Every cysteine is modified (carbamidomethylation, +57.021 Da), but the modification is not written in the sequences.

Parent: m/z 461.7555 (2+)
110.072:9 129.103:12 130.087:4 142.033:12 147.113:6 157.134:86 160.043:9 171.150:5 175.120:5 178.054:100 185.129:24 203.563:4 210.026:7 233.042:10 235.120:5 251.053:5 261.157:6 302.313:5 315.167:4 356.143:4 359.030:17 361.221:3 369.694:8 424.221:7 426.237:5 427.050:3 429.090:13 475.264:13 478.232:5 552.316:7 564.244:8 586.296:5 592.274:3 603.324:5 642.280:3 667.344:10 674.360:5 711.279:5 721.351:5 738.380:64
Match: AIADKYNK
Posterior probability: 99%
Modified residues: none
Formula: C41H67N11O13
Error: +4.8 ppm
Share of listed intensity explained: 49%
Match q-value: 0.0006
Source protein: Aldo-keto reductase family 1 member B1 (AKR1B1, P16116)
Position in protein: 235-242
Taxon: Bos taurus
Stretches of unproven order: none
Peak annotations: 157.134 a2+, 738.380 y6+, 185.129 b2+, 129.103 y1-H2O+, 667.344 y5+, 369.694 y6++, 552.316 y4+, 424.221 y3+, 147.113 y1+, 261.157 y2+, 426.237 y7++, 721.351 y6-NH3+, 478.232 int ADKY, 130.087 y1-NH3+, 315.167 int ADK

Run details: The specimen is from Bos taurus. The sample: material: in vitro matured oocytes (pool of 200). Protease: trypsin. Instrument | Q Exactive.